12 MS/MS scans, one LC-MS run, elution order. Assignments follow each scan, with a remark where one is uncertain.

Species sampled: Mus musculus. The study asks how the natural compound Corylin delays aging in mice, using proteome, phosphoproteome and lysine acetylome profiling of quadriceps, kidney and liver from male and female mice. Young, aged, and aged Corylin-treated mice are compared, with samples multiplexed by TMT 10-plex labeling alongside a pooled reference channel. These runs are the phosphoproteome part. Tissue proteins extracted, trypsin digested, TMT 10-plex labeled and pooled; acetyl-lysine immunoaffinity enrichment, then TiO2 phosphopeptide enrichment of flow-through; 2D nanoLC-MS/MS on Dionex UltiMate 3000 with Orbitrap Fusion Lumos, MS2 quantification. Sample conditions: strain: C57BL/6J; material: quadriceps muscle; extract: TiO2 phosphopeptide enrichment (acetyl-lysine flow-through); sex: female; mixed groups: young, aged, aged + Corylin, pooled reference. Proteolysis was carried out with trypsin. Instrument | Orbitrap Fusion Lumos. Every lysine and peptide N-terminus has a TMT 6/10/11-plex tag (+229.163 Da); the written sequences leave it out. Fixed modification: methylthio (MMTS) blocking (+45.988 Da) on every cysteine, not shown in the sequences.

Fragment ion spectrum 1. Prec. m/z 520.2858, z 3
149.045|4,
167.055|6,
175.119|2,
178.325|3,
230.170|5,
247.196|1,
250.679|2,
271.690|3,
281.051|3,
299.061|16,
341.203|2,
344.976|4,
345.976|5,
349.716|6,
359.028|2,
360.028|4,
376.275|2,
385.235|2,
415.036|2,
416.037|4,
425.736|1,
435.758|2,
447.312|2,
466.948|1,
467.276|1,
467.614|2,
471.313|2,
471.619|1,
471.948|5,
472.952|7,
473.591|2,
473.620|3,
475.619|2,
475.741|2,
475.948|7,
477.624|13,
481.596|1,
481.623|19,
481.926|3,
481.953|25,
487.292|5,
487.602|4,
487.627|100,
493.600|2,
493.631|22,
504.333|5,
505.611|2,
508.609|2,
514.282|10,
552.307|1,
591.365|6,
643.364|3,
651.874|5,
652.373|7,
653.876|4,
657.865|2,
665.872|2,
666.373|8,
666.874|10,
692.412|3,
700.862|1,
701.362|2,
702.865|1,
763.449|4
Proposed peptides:
* RRSS[Phospho]ATSGAK	leaning, 65%
* RRS[Phospho]SATSGAK	doubtful, 35%
Interpreted peaks (top candidate): precursor-H3PO4^3 at 487.627 | precursor-H2O^3 at 514.282 | b4-H3PO4^2 at 349.716 | y4 at 591.365 | cleaved tag at 230.170 | y3 at 504.333 | y6 at 763.449 | y5 at 692.412 | b2^2 at 271.690 | y1 at 376.275 | b6-H2O^2 at 475.741 | b5-H3PO4^2 at 385.235 | y2 at 447.312 | b6-H3PO4^2 at 435.758

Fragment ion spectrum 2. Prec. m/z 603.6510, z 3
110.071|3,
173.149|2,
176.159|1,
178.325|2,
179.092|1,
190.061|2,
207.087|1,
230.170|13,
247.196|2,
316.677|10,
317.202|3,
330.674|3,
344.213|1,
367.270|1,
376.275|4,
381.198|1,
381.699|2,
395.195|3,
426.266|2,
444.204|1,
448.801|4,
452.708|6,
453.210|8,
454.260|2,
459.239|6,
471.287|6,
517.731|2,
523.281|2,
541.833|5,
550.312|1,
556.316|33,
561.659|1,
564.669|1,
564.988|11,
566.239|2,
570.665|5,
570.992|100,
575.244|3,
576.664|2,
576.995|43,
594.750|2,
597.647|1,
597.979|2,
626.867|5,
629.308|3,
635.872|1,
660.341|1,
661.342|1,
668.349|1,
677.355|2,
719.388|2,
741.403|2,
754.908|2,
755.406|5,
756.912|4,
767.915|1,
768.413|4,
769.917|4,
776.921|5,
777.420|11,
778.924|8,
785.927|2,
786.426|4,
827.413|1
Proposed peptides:
* NDTS[Phospho]GEYKK	leaning, 70%
* NDT[Phospho]SGEYKK	doubtful, 30%
Interpreted peaks (top candidate): precursor-H3PO4^3 at 570.992 | cleaved tag at 230.170 | b2 at 459.239 | y5^2 at 541.833 | y7-H3PO4^2 at 626.867 | y1 at 376.275 | y3^2 at 448.801 | b4-H3PO4 at 629.308 | precursor-NH3^3 at 597.979 | y2^2 at 367.270 | b8-H3PO4^2 at 668.349 | precursor-H2O^3 at 597.647 | b1 at 344.213

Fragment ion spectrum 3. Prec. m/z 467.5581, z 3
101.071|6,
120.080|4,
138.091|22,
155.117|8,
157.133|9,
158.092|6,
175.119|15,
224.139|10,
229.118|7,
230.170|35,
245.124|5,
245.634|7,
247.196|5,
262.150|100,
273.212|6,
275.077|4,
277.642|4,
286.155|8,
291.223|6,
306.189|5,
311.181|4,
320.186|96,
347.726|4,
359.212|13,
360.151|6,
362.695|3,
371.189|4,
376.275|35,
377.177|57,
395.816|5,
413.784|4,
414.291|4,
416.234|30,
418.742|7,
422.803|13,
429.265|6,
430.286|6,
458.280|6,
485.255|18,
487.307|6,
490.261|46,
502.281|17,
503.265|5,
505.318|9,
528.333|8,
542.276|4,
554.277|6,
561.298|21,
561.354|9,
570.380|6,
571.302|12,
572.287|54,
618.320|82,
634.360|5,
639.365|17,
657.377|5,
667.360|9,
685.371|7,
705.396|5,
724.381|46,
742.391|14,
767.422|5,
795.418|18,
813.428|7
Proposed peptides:
* EGSS[Phospho]IGAIDSR	fairly confident, 90%
* EGS[Phospho]SIGAIDSR	doubtful, 10%
PTMs: phosphorylation on S4
Theoretical neutral mass: 1399.6547 Da
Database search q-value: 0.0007
Interpreted peaks (top candidate): y2 at 262.150 | y6 at 618.320 | y3 at 377.177 | b4-H3PO4 at 572.287 | y4 at 490.261 | cleaved tag at 230.170 | b2 at 416.234 | y5 at 561.298 | b3-H2O at 485.255 | y1 at 175.119 | b6-H3PO4 at 742.391 | b1 at 359.212 | ID internal at 229.118 | b7-H3PO4 at 813.428 | b5-H3PO4 at 685.371 | y4^2 at 245.634 | y3-NH3 at 360.151 | y1-NH3 at 158.092 | y2-NH3 at 245.124 | b3 at 503.265

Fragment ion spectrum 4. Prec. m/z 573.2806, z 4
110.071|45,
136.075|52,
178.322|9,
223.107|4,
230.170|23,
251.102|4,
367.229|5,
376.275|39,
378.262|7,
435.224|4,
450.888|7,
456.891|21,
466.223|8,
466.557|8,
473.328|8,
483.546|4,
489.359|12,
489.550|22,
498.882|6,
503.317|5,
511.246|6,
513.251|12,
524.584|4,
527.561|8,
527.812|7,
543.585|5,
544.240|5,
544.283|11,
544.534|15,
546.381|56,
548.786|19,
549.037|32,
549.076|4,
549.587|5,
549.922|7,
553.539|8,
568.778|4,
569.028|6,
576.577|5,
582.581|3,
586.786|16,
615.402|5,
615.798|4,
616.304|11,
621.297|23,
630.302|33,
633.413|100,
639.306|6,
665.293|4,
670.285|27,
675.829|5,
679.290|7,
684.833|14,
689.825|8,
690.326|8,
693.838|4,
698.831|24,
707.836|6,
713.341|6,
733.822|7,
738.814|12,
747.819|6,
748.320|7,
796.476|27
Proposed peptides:
* HSGSDRSS[Phospho]FSHYSGLK	leaning, 70%
* HSGSDRS[Phospho]SFSHYSGLK	doubtful, 25%
Interpreted peaks (top candidate): y4 at 633.413 | y3 at 546.381 | immonium Y at 136.075 | immonium H at 110.071 | y1 at 376.275 | b10-H3PO4^2 at 630.302 | precursor-H3PO4^4 iso1 at 549.037 | b10-H2O^2 at 670.285 | y5 at 796.476 | b11-H3PO4^2 at 698.831 | cleaved tag at 230.170 | precursor-H3PO4^4 at 548.786 | b9-H3PO4^2 at 586.786 | y2 at 489.359 | b8-H3PO4^2 at 513.251 | b11-H2O^2 at 738.814 | b10^2 at 679.290 | b11^2 iso1 at 748.320 | b11^3 at 498.882 | b11^2 at 747.819 | precursor-NH3^4 at 569.028 | b5 at 713.341 | y4-H2O at 615.402 | b1 at 367.229 | precursor-H2O^4 at 568.778 | YS-CO internal at 223.107 | b6^2 at 435.224 | YS internal at 251.102

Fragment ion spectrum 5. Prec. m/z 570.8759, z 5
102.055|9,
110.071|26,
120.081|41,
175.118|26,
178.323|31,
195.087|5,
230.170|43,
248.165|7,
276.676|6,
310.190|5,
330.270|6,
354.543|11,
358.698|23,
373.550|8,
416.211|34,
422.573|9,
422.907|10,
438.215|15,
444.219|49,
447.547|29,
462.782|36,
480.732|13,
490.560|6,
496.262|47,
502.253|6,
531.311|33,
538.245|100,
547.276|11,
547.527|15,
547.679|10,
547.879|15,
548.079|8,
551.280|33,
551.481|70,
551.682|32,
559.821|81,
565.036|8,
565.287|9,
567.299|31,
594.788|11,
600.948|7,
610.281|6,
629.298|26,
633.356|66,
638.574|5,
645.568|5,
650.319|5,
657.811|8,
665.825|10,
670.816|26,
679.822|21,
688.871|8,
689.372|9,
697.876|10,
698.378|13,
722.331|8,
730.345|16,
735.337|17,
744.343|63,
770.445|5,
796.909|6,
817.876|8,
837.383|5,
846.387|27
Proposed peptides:
* ASRGDDEDIS[Phospho]TEFGHKAPSHR	leaning, 80%
* ASRGDDEDIST[Phospho]EFGHKAPSHR	doubtful, 20%
Interpreted peaks (top candidate): b8^2 at 538.245 | y8^2 at 559.821 | precursor-H3PO4^5 iso1 at 551.481 | y9^2 at 633.356 | b12-H3PO4^2 at 744.343 | y4 at 496.262 | cleaved tag at 230.170 | immonium F at 120.081 | y6^2 at 462.782 | b6^2 at 416.211 | y7^2 at 531.311 | precursor-H3PO4^5 at 551.280 | precursor-H3PO4^5 iso2 at 551.682 | y5 at 567.299 | b14-H3PO4^2 at 846.387 | immonium H at 110.071 | y1 at 175.118 | b10-H3PO4^2 at 629.298 | b5^2 at 358.698 | b11-H3PO4^2 at 679.822 | b5-H2O at 698.378 | b7^2 at 480.732 | b9^2 at 594.788 | y7^3 at 354.543 | y10^2 at 697.876 | y9^3 iso1 at 422.907 | y10-H2O^2 iso1 at 689.372 | y9^3 at 422.573 | immonium E at 102.055 | b13-H3PO4^2 at 817.876 | y8^3 at 373.550 | y10-H2O^2 at 688.871 | GH internal at 195.087

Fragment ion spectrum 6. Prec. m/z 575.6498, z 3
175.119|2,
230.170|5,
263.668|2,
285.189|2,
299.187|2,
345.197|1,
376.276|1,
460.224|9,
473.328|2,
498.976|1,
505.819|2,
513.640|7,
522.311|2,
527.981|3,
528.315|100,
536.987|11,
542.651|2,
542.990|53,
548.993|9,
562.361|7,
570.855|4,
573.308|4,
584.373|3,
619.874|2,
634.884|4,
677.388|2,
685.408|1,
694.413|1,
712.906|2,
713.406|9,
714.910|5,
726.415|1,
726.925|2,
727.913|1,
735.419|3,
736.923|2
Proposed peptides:
* DDIPLKQTT[Phospho]R	leaning, 80%
* DDIPLKQT[Phospho]TR	doubtful, 15%
Interpreted peaks (top candidate): precursor-H3PO4^3 at 542.990 | b2 at 460.224 | cleaved tag at 230.170 | b6^2 at 570.855 | b7^2 at 634.884 | b3 at 573.308 | y8-H3PO4^2 at 584.373 | b9-H3PO4^2 at 726.925 | y1 at 175.119 | b1 at 345.197 | b8^2 at 685.408

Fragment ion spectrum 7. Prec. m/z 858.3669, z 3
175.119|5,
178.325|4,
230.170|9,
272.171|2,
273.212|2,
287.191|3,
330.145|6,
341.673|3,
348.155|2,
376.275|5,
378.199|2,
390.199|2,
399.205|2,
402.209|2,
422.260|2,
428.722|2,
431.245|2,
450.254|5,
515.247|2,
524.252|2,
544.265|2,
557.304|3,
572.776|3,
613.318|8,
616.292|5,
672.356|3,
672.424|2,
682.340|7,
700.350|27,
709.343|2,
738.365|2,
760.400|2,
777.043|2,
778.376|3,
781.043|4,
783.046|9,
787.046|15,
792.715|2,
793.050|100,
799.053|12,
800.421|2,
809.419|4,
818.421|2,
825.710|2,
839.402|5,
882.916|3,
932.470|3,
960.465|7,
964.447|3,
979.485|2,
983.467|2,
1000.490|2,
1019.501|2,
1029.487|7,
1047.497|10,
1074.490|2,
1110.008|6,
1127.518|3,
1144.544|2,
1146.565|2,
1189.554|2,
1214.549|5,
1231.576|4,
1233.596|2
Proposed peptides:
* GYYSPYSVSGSGSTAGS[Phospho]RTGS[Phospho]R	doubtful, 15%
* GYYSPYSVSGSGS[Phospho]TAGSRTGS[Phospho]R	doubtful, 10%
* GYYSPYSVSGSGSTAGS[Phospho]RT[Phospho]GSR	doubtful, 10%
* GYYSPYSVSGS[Phospho]GSTAGSRTGS[Phospho]R	doubtful, 10%
* none of these	tentative, 55%
Interpreted peaks (top candidate): b4 at 700.350 | b7 at 1047.497 | cleaved tag at 230.170 | b3 at 613.318 | b4-H2O at 682.340 | b7-H2O at 1029.487 | b6 at 960.465 | YSP-H2O internal at 330.145 | y1 at 175.119 | b2 at 450.254 | b1 at 287.191 | a6 at 932.470 | a4 at 672.356 | y4-H3PO4 at 402.209 | a2 at 422.260 | b8 at 1146.565 | precursor-H3PO4^3 at 825.710 | YSP internal at 348.155 | b9 at 1233.596 | a7 at 1019.501

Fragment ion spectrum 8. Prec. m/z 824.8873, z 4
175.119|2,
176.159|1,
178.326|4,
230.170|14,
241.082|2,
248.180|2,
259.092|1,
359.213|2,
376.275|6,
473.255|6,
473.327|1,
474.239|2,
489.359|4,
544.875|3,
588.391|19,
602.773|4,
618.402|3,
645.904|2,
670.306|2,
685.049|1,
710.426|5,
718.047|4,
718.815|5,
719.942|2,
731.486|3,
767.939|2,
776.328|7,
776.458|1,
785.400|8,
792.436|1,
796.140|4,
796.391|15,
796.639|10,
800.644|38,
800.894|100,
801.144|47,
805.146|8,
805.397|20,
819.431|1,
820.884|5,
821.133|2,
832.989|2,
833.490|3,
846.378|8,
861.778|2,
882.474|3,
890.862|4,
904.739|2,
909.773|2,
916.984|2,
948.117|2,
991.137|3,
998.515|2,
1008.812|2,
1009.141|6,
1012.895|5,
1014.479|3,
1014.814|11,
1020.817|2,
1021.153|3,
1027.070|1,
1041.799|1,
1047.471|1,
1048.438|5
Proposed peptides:
* QNGSNDSDRYS[Phospho]DNDEDSKIELK	leaning, 65%
* QNGSNDSDRY[Phospho]SDNDEDSKIELK	doubtful, 15%
* none of these	doubtful, 20%
Interpreted peaks (top candidate): y6^2 at 588.391 | cleaved tag at 230.170 | y1 at 376.275 | y8^2 at 710.426 | y2 at 489.359 | y3 at 618.402 | y11^2 at 882.474 | y5^2 at 544.875 | y4 at 731.486 | y12-H3PO4^2 at 916.984 | y13-H3PO4^2 at 998.515 | y9^2 at 767.939 | y7^2 at 645.904

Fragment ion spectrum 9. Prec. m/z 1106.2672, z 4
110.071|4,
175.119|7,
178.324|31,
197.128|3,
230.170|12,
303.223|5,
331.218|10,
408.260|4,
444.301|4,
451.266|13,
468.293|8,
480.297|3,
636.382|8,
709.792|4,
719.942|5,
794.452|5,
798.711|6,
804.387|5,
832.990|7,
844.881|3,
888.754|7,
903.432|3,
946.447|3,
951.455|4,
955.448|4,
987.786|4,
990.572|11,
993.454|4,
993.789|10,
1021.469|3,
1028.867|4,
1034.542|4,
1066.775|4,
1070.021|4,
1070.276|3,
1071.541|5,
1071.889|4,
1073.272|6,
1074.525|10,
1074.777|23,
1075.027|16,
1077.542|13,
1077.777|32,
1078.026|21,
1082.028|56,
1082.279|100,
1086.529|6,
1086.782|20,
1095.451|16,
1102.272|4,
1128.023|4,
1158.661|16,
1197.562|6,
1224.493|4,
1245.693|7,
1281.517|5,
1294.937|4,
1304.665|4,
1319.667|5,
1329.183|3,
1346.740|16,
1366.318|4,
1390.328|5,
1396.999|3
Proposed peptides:
* TLCEEEDEGHIRPQQAAARPSS[Phospho]AEDTSPAPVSAPAPPVR	tentative, 45%
* TLCEEEDEGHIRPQQAAARPS[Phospho]SAEDTSPAPVSAPAPPVR	tentative, 40%
* none of these	doubtful, 15%
Interpreted peaks (top candidate): y12 at 1158.661 | y14 at 1346.740 | b7 at 1095.451 | y4-NH3 at 451.266 | cleaved tag at 230.170 | y10 at 990.572 | b1 at 331.218 | y6 at 636.382 | y4 at 468.293 | y1 at 175.119 | y13 at 1245.693 | b9 at 1281.517 | y8 at 794.452 | y22-H3PO4^2 at 1071.541 | a1 at 303.223 | b2 at 444.301 | immonium H at 110.071 | b8 at 1224.493 | b10^2 at 709.792

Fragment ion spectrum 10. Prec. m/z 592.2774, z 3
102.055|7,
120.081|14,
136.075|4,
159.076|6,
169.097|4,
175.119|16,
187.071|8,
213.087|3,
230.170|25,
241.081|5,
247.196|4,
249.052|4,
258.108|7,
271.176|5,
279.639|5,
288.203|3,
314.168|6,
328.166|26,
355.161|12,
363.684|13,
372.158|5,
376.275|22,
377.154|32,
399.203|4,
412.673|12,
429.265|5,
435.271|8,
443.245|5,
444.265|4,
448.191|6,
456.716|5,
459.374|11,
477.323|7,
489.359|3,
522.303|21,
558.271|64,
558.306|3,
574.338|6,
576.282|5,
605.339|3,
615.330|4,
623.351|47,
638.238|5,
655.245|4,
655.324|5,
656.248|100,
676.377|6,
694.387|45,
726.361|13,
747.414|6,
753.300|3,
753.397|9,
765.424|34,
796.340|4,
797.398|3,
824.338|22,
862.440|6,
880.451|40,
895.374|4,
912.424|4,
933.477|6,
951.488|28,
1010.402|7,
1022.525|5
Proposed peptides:
* S[Phospho]GSDPAADAATSFLR	leaning, 80%
* SGS[Phospho]DPAADAATSFLR	doubtful, 15%
Interpreted peaks (top candidate): b4 at 656.248 | b4-H3PO4 at 558.271 | y5 at 623.351 | y6 at 694.387 | y8 at 880.451 | y7 at 765.424 | y9 at 951.488 | cleaved tag at 230.170 | b6 at 824.338 | y4 at 522.303 | y1 at 175.119 | immonium F at 120.081 | b6-H3PO4 at 726.361 | DPAA internal at 355.161 | AD internal at 187.071 | y3 at 435.271 | b8 at 1010.402 | AAD internal at 258.108 | AD-CO internal at 159.076 | y9-H2O at 933.477 | y8-H2O at 862.440 | y6-H2O at 676.377 | y7-H2O at 747.414 | b4-H2O at 638.238 | y2-NH3 at 271.176 | b3-H3PO4 at 443.245 | b5-H3PO4 at 655.324 | y10 at 1022.525 | PA internal at 169.097 | b8-H3PO4 at 912.424 | b7 at 895.374 | a6 at 796.340 | b5 at 753.300 | y5-H2O at 605.339 | DP internal at 213.087 | b7-H3PO4 at 797.398 | y2 at 288.203

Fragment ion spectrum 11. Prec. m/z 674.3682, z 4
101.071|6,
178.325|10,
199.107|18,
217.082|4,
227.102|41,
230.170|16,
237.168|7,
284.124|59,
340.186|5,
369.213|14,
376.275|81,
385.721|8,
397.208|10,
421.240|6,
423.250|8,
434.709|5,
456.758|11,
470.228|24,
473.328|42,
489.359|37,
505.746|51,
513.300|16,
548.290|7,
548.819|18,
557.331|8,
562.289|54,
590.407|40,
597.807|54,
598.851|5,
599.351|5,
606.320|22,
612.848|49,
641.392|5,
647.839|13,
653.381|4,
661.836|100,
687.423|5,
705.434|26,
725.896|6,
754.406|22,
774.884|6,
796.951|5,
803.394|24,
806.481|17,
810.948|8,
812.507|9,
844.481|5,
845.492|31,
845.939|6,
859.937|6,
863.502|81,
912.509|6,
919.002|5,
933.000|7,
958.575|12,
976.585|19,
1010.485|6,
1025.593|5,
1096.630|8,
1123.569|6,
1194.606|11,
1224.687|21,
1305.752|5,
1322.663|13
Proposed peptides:
* RSVS[Phospho]EAALAQPEGLLGTDTLK	leaning, 70%
* RS[Phospho]VSEAALAQPEGLLGTDTLK	doubtful, 30%
Interpreted peaks (top candidate): b10^2 at 661.836 | y6 at 863.502 | y1 at 376.275 | PEG internal at 284.124 | b8^2 at 562.289 | b9^2 at 597.807 | b7^2 at 505.746 | b10-H3PO4^2 at 612.848 | PE internal at 227.102 | y3 at 590.407 | y2 at 489.359 | y6-H2O at 845.492 | y4 at 705.434 | b13^2 at 803.394 | b6^2 at 470.228 | b13-H3PO4^2 at 754.406 | b10-H3PO4 at 1224.687 | y7 at 976.585 | PE-CO internal at 199.107 | b9-H3PO4^2 at 548.819 | y5 at 806.481 | cleaved tag at 230.170 | b8-H3PO4^2 at 513.300 | b10 at 1322.663 | y7-H2O at 958.575 | b7-H3PO4^2 at 456.758 | b9 at 1194.606 | PEGL internal at 397.208 | b9-H3PO4 at 1096.630 | b5-H3PO4^2 at 385.721 | b14-H3PO4^2 at 810.948 | y6-H2O^2 at 423.250 | b6-H3PO4^2 at 421.240 | b8 at 1123.569 | b12-H3PO4^2 at 725.896 | b7-H3PO4 at 912.509 | b7 at 1010.485 | b14^2 at 859.937 | b12^2 at 774.884 | immonium Q at 101.071 | b5^2 at 434.709 | y4-H2O at 687.423 | b8-H3PO4 at 1025.593 | b4-H3PO4 at 641.392 | TD internal at 217.082

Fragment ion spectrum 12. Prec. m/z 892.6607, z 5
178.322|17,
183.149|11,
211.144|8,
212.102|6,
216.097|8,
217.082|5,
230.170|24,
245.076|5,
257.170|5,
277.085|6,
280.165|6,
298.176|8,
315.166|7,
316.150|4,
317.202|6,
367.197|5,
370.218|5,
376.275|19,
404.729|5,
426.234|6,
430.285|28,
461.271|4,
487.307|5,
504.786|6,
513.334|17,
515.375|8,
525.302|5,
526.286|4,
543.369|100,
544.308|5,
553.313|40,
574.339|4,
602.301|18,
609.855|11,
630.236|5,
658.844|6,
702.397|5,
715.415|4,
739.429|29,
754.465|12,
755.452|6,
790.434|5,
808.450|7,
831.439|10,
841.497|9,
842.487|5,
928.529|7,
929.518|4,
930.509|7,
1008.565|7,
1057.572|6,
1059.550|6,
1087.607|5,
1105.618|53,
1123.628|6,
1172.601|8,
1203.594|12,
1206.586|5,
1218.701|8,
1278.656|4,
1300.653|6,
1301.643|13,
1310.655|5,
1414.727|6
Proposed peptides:
* SLLPNSSQDELM[Oxidation]EVEKSEQPLSQVLPSLS[Phospho]PEHK	fairly confident, 90%
PTMs: oxidation on M12 and phosphorylation on S29
Theoretical neutral mass: 4458.2850 Da
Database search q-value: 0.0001
Interpreted peaks: b3 at 543.369 | y8-H3PO4 at 1105.618 | y8-H3PO4^2 at 553.313 | y4 at 739.429 | b2 at 430.285 | cleaved tag at 230.170 | y1 at 376.275 | y8^2 at 602.301 | y2 at 513.334 | b19-NH3^2 at 1301.643 | y8 at 1203.594 | b5 at 754.465 | LP-CO internal at 183.149 | y9-H3PO4^2 at 609.855 | b6 at 841.497 | LP internal at 211.144 | SQ internal at 216.097 | y9-H3PO4 at 1218.701 | b17-H2O^2 at 1172.601 | PLS internal at 298.176 | a3 at 515.375 | b7 at 928.529 | y5-H3PO4 at 808.450 | y7-H3PO4 at 1008.565 | SQV internal at 315.166 | QPLS internal at 426.234 | PLS-H2O internal at 280.165 | y9^2 at 658.844 | b10 at 1300.653 | b1 at 317.202 | M[Oxidation]E internal at 277.085 | PN internal at 212.102 | y7-H3PO4^2 at 504.786 | DE internal at 245.076 | KSEQ internal at 702.397 | SE internal at 217.082 | EK internal at 487.307 | y5-H3PO4^2 at 404.729 | y2^2 at 257.170 | PLSQV internal at 525.302 | y4^2 at 370.218 | EKS internal at 574.339 | EVEK internal at 715.415 | y6-H3PO4^2 at 461.271